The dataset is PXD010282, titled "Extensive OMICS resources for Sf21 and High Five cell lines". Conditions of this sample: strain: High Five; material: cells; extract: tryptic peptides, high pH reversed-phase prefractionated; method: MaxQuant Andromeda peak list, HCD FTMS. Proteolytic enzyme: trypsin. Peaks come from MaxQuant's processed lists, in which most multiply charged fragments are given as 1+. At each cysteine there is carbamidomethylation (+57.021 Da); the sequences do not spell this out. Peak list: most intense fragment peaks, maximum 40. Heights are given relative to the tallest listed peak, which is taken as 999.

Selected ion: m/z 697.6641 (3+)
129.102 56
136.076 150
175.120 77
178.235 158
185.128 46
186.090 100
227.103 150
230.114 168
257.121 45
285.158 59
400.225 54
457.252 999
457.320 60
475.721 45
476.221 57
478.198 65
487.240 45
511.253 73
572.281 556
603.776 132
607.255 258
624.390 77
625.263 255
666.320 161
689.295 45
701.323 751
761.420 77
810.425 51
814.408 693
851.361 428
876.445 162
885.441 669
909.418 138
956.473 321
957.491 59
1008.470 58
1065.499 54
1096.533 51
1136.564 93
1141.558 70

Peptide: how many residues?
It contains 19 residues.

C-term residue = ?
Arginine, written R.

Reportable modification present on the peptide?
Affirmative: oxidation on M3 and deamidation on N15.

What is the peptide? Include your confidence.
TQM(ox)TFPEVGQAALEN(deam)GPQR
Confidence: firm, 99%
Could also be: none close

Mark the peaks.
y1 at 175.120, int(AL) at 185.128, int(PE) at 227.103, b2 at 230.114, int(VGQ) at 285.158, y3 at 400.225, y4 at 457.252, b4 at 478.198, int(PEVGQ) at 511.253, y5 at 572.281, b5-18 at 607.255, b5 at 625.263, y6 at 701.323, y7 at 814.408, b7 at 851.361, y8 at 885.441, y9 at 956.473, y11 at 1141.558

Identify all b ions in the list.
b2, b4, b5 and b7.